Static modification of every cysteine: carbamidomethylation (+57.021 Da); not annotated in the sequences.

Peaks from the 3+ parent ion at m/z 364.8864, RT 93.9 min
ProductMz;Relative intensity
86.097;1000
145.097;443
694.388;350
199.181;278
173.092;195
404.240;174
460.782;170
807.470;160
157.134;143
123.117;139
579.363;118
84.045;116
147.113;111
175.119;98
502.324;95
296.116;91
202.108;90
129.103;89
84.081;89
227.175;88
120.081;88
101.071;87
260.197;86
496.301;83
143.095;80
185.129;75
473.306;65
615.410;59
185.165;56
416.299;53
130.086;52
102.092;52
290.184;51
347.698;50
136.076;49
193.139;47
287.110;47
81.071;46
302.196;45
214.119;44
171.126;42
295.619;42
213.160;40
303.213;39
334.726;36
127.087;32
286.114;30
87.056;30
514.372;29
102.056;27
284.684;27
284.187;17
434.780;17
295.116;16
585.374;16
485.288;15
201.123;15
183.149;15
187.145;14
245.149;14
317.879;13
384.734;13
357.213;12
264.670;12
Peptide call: TALLDYIKR
Confidence: 99%
Modifications: none; Elemental formula: C50H85N13O14; Calculated mass: 1091.6339 Da; Matched intensity: 64%; Bonds covered: 8 of 8; Protein: Spatacsin (SPG11, Q96JI7); Position in protein: 2201-2209; Species: Homo sapiens; Precursor neutral mass: 1091.637 Da; Residues the ladder does not order: none
Explained peaks: {"175.119": "y1", "303.213": "y2", "416.299": "y3", "579.363": "y4", "290.184": "y4++", "694.388": "y5", "347.698": "y5++", "807.470": "y6", "404.240": "y6++", "460.782": "y7++", "496.301": "y8++", "173.092": "b2", "145.097": "a2", "157.134": "AL-CO internal", "185.129": "AL internal", "199.181": "LL-CO internal", "227.175": "LL internal", "84.081": "imm. K-NH3", "86.097": "imm. L/I", "136.076": "imm. Y"}

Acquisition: Species sampled: Homo sapiens. The sample: material: glioblastoma cell line cells. These are HCD spectra.